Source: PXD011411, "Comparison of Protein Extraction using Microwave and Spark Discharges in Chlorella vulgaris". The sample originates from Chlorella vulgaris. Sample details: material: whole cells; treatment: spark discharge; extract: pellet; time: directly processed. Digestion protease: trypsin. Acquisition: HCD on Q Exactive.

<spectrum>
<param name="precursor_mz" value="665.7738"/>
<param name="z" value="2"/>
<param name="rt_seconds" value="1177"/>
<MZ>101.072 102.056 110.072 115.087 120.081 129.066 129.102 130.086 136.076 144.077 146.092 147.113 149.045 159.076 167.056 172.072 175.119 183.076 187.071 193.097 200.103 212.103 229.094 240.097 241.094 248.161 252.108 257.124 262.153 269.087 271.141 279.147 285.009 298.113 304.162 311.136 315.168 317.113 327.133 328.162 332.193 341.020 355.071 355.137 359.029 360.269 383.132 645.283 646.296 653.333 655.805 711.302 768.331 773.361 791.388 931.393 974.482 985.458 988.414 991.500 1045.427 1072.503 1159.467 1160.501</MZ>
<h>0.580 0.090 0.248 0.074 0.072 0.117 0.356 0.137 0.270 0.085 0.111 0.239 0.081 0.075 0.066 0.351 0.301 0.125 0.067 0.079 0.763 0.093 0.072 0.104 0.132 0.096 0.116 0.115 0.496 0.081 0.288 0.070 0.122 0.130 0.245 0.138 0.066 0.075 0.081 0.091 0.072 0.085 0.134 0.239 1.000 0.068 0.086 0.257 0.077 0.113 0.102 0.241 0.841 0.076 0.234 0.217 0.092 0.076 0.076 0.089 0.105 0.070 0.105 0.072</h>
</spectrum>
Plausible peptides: {"(+57.02)-GGGGGGYGGGGYDSR": 0.65}
Peak identities: 768.331 (y8), 262.153 (y2), 172.072 (b2), 175.119 (y1), 136.076 (imm(Y)), 711.302 (y7), 931.393 (y9), 1159.467 (y13), 1045.427 (y11), 144.077 (a2), 988.414 (y10), 229.094 (b3)